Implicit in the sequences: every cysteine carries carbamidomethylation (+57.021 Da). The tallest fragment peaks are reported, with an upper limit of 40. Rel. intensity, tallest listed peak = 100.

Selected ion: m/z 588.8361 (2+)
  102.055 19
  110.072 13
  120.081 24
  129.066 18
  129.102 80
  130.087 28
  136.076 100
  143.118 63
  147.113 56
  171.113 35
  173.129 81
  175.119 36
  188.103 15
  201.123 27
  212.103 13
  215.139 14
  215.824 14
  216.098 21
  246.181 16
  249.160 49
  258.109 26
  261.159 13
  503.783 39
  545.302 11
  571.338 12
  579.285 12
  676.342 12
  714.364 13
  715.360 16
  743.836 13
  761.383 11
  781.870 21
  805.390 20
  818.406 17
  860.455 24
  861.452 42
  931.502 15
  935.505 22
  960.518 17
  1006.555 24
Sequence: GIAGEKFDIVK
Confidence: confident
Mods: none
Precursor error: +2.2 ppm
Matched intensity: 39%
Cleavages seen: 4 of 10
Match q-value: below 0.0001
Organism: Mus musculus
Observed mass: 1175.658 Da
Fragment ions: 129.102 is y1-H2O | 143.118 is a2 | 147.113 is y1 | 503.783 is y9++ | 171.113 is b2 | 130.087 is y1-NH3 | 258.109 is AGE internal | 120.081 is immonium F | 1006.555 is y9 | 102.055 is immonium E | 818.406 is b8 | 246.181 is y2

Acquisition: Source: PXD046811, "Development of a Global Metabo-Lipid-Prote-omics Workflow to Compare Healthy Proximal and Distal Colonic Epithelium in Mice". Sample: Mus musculus. The sample: genotype: wild type; health: healthy. Digestion of the proteins employed trypsin. Acquisition: HCD on Q Exactive HF-X.